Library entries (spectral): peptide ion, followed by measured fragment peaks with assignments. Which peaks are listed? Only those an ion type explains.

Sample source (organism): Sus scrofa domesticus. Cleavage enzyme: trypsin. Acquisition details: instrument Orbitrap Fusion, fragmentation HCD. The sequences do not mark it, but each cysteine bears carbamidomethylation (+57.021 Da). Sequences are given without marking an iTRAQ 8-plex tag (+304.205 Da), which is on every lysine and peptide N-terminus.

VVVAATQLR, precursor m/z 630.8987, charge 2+
* 158.093 | 8 "y1-NH3"
* 175.119 | 40 "y1"
* 199.144 | 6 "internal VV"
* 230.114 | 7 "internal TQ"
* 242.150 | 4 "internal QL"
* 270.181 | 4 "internal VVA"
* 271.177 | 10 "y2-NH3"
* 288.203 | 7 "y2"
* 341.218 | 5 "internal VVAA"
* 376.282 | 16 "a1"
* 399.237 | 6 "y3-NH3"
* 416.262 | 4 "y3"
* 500.285 | 7 "y4-NH3"
* 503.345 | 28 "b2"
* 517.310 | 8 "y4"
* 588.347 | 15 "y5"
* 602.414 | 16 "b3"
* 642.361 | 4 "y6-NH3"
* 659.384 | 35 "y6"
* 673.451 | 10 "b4"
* 744.491 | 7 "b5"
* 758.453 | 48 "y7"
* 827.531 | 4 "b6-H2O"
* 857.521 | 100 "y8"
* 955.597 | 4 "b7-H2O"
Match probability: 99%

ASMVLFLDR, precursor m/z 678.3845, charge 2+
* 158.093 | 10 "y1-NH3"
* 175.119 | 100 "y1"
* 233.166 | 8 "internal LF-CO"
* 261.161 | 10 "internal LF"
* 273.120 | 13 "y2-NH3"
* 290.148 | 6 "y2"
* 318.149 | 8 "internal SMV"
* 376.243 | 33 "b1"
* 386.205 | 9 "y3-NH3"
* 403.231 | 7 "y3"
* 445.266 | 6 "b2-H2O"
* 463.279 | 13 "b2"
* 533.267 | 7 "y4-NH3"
* 550.300 | 13 "y4"
* 566.326 | 6 "a3"
* 576.308 | 8 "b3-H2O"
* 594.318 | 25 "b3"
* 663.385 | 15 "y5"
* 693.386 | 34 "b4"
* 762.448 | 10 "y6"
* 806.472 | 21 "b5"
* 893.492 | 8 "y7"
* 953.529 | 6 "b6"
* 980.524 | 31 "y8"
Match probability: 99%

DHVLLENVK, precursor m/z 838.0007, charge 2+
* 110.071 | 25 "Imm-H"
* 385.225 | 9 "b4 2+"
* 420.235 | 100 "b1"
* 451.313 | 60 "y1"
* 529.299 | 20 "a2"
* 557.294 | 66 "b2"
* 628.367 | 19 "a3"
* 656.365 | 51 "b3"
* 664.426 | 14 "y3"
* 769.447 | 37 "b4"
* 793.470 | 11 "y4"
* 882.533 | 18 "b5"
* 906.564 | 11 "y5"
* 1011.587 | 14 "b6"
* 1019.639 | 14 "y6"
* 1118.698 | 9 "y7"
* 1125.621 | 16 "b7"
* 1224.690 | 11 "b8"
Match probability: 99%

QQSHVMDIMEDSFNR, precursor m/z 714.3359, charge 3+
* 110.071 | 100 "Imm-H"
* 175.119 | 22 "y1"
* 384.208 | 20 "b4-H2O 2+"
* 393.212 | 43 "b4 2+"
* 433.265 | 24 "b1"
* 442.751 | 10 "b5 2+"
* 523.263 | 38 "y4"
* 561.328 | 20 "b2"
* 565.780 | 23 "b7 2+"
* 630.349 | 22 "b3-H2O"
* 638.297 | 10 "y5"
* 648.359 | 38 "b3"
* 767.415 | 9 "b4-H2O"
* 785.415 | 12 "b4"
* 898.361 | 16 "y7"
* 1011.445 | 18 "y8"
* 1126.487 | 12 "y9"
* 1257.523 | 18 "y10"
Match probability: 99%

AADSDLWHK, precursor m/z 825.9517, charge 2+
* 110.072 | 36 "Imm-H"
* 159.091 | 12 "Imm-W"
* 324.146 | 8 "internal WH"
* 348.251 | 10 "a1"
* 376.245 | 83 "b1"
* 447.282 | 25 "b2"
* 451.314 | 91 "y1"
* 562.309 | 60 "b3"
* 588.373 | 74 "y2"
* 649.341 | 11 "b4"
* 746.358 | 6 "b5-H2O"
* 764.368 | 100 "b5"
* 774.453 | 23 "y3"
* 849.457 | 9 "a6"
* 877.453 | 71 "b6"
* 887.538 | 17 "y4"
* 1035.536 | 19 "a7"
* 1063.531 | 36 "b7"
* 1089.598 | 18 "y6"
* 1172.599 | 8 "a8"
* 1200.592 | 15 "b8"
* 1204.629 | 9 "y7"
* 1275.656 | 14 "y8"
Match probability: 99%

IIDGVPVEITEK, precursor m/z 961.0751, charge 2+
* 326.172 | 21 "internal PVE"
* 390.298 | 24 "a1"
* 418.292 | 100 "b1"
* 451.314 | 70 "y1"
* 531.379 | 25 "b2"
* 580.360 | 11 "y2"
* 646.406 | 41 "b3"
* 681.406 | 20 "y3"
* 703.427 | 49 "b4"
* 774.501 | 32 "a5"
* 802.496 | 55 "b5"
* 1119.655 | 38 "y7"
* 1275.743 | 12 "y9"
Match probability: 99%